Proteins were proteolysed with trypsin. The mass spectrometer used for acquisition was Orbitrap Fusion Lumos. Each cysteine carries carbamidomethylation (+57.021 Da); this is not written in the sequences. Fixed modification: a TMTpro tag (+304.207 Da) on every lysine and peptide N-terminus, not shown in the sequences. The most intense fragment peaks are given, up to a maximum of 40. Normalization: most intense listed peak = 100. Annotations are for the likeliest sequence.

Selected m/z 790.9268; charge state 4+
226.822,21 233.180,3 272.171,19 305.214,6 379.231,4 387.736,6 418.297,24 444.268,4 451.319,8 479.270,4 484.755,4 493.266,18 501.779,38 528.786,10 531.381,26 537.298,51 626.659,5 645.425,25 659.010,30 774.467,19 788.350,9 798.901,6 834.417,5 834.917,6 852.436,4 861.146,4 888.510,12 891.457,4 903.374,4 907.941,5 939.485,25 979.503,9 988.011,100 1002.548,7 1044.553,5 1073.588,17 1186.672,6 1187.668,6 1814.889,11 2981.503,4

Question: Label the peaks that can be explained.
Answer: y2+ +PR at 272.17, y7+ at 788.35, y8+ +D at 903.37, y11++ +NFK at 798.90, y12++ +A at 834.42, y14++ +PL at 939.49, y14+++ at 626.66, y15++ +P at 988.01, y15+++ at 659.01, y16++ +L at 1044.55, b1+ +L at 418.30, b2+ +L at 531.38, b3+ +N at 645.43, b4+ +E at 774.47, b5+ +N at 888.51, b6+ +N at 1002.55, b7+ +A at 1073.59, b8+ +L at 1186.67, y15-NH3++ at 979.50, internal ALPP at 379.23, tag ion at 305.21, y12++ 13C at 834.92, b8+ 13C at 1187.67

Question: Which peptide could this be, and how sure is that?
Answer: LLNENNALPPLANFKDESGNEPR (confidence 99%)

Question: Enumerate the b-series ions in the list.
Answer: b1, b2, b3, b4, b5, b6, b7 and b8.

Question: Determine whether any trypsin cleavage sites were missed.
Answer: 1 in total, after K15.

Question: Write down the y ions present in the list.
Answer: y2, y7, y8, y11, y12, y14, y15 and y16.

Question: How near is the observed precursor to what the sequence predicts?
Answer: m/z calculated: 790.9275. Resulting error: -0.9 ppm.